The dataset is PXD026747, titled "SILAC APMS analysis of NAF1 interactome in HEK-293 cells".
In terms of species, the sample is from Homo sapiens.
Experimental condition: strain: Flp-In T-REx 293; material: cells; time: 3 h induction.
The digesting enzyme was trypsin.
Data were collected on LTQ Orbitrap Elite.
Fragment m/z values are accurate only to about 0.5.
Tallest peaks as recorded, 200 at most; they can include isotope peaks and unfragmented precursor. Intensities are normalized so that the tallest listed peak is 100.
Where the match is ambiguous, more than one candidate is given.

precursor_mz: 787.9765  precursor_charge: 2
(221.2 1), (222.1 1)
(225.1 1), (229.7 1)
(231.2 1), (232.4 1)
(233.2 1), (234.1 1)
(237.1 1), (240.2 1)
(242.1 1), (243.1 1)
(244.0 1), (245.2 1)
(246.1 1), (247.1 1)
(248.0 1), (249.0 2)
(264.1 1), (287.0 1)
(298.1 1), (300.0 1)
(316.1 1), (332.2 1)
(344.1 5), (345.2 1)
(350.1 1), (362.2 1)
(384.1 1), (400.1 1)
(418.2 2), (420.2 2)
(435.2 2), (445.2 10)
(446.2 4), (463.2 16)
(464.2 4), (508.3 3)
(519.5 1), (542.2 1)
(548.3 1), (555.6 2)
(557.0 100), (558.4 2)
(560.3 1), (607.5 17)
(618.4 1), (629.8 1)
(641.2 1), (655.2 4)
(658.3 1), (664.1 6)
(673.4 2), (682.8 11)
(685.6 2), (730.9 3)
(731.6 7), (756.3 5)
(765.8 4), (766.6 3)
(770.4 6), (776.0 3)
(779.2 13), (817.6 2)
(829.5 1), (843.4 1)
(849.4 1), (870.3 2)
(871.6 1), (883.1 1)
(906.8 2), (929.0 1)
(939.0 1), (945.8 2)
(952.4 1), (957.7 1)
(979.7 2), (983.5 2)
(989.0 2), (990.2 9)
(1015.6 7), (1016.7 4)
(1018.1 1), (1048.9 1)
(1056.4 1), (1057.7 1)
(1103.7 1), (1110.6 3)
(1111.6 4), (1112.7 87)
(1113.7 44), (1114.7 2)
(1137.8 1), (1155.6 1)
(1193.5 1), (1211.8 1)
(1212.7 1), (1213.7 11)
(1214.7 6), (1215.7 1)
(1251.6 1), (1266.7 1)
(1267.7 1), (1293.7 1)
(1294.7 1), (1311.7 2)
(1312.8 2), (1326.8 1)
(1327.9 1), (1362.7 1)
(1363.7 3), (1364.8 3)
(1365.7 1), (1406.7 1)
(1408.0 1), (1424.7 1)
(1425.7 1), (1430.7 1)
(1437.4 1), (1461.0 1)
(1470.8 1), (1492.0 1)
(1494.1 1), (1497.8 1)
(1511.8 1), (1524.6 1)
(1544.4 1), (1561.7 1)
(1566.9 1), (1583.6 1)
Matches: {"FTITPPTAQVVGVLK[Label:2H(4)]": "99%"}
Modifications: a SILAC label on K15
Monoisotopic mass: 1573.9381 Da
Error: +0.2 ppm
Explained intensity: 69%
Observed mass: 1573.938 Da
Order not shown by the fragments: F1-T2, P6-V11, G12-V13, L14-K15
Fragment assignments:
344.1: b3-H2O+
420.2: y4+
445.2: b4-H2O+
446.2: b4-H2O+ iso1
463.2: b4+
464.2: b4+ iso1
508.3: y10++
557.0: y11++
607.5: y12++
664.1: y13++
779.2: prec-H2O++
1015.6: y10+
1016.7: y10+ iso1
1112.7: y11+
1113.7: y11+ iso1
1213.7: y12+
1214.7: y12+ iso1
1311.7: b13+
1312.8: b13+ iso1